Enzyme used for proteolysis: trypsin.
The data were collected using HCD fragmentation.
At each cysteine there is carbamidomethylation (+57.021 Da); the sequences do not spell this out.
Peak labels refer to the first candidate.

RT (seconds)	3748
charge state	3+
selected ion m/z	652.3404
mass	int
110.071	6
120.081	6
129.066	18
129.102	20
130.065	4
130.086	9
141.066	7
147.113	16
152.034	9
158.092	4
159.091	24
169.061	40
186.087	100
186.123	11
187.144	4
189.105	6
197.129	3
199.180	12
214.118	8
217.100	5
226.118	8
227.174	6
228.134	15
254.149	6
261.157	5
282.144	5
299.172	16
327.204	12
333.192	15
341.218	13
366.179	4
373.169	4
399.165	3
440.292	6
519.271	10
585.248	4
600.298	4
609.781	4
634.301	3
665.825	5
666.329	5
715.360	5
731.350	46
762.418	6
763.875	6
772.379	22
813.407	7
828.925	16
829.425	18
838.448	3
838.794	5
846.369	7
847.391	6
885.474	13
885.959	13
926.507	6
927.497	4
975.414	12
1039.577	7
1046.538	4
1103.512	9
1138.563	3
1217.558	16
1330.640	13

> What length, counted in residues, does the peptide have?
16 amino acid residues.

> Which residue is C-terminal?
Lysine [K].

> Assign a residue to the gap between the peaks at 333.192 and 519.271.
Gap 186.079: tryptophan (W), residue mass 186.079.

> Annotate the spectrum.
186.09 -> b2+, 731.35 -> y5+, 169.06 -> b2-NH3+, 159.09 -> Imm-W, 772.38 -> y12++, 129.10 -> y1-H2O+, 829.43 -> y13++ M+1, 147.11 -> y1+, 299.17 -> b3+, 828.93 -> y13++, 1217.56 -> y9+, 228.13 -> internal IN, 333.19 -> y2+, 1330.64 -> y10+, 341.22 -> internal IIN, 199.18 -> internal II-CO, 975.41 -> y7+, 327.20 -> internal INV, 186.12 -> internal NV-CO, 519.27 -> y3+, 1103.51 -> y8+, 130.09 -> y1-NH3+, 214.12 -> internal NV, 846.37 -> y6+, 227.17 -> internal II, 666.33 -> y10++ M+1, 665.83 -> y10++, 282.14 -> b3-NH3+, 715.36 -> y11++, 158.09 -> a2+, 585.25 -> internal PDWW, 366.18 -> y5++, 373.17 -> internal KED, 634.30 -> y4+, 399.17 -> internal PDW

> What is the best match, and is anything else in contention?
GQIINVLNKEDPDWWK
Match probability: 0.99
Lower-ranked matches: none found

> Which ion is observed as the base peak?
m/z 186.087 is labelled b2+, which refers to the first 2 residues (GQ), charge 1+.

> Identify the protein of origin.
Intersectin-1 (ITSN1, Q15811, Homo sapiens), residues 1179 to 1194 (not unique: other genes encoding it, 1).

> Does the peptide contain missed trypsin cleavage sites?
Yes, 1: after K9.

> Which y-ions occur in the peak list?
y1, y2, y3, y4, y5, y6, y7, y8, y9, y10, y11, y12 and y13.